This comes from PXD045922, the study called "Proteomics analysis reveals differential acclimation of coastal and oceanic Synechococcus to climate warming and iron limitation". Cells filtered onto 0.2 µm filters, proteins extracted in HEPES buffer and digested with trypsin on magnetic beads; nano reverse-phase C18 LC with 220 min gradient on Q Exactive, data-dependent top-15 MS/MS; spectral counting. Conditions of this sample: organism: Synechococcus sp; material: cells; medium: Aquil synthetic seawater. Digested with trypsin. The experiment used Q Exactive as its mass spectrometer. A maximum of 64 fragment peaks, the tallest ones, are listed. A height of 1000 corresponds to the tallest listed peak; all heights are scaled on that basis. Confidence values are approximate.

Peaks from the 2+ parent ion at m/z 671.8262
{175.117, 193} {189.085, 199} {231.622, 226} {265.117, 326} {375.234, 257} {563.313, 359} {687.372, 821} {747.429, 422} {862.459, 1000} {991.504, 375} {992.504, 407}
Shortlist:
#1 TSYEDAITSLSR (prob. 0.99)
Molecular formula: C56H91N15O23 | Precursor error: -2.5 ppm | Explained intensity: 70% | Observed mass: 1341.638 Da | Residues whose order the peaks leave open: T1-S2, A6-I7, T8-S9, L10-S11
Peak annotations:
{175.117, 193}(y1) {189.085, 199}(b2) {231.622, 226}(?) {265.117, 326}(?) {375.234, 257}(y3) {563.313, 359}(y5) {687.372, 821}(?) {747.429, 422}(y7) {862.459, 1000}(y8) {991.504, 375}(y9) {992.504, 407}(y9 isotope)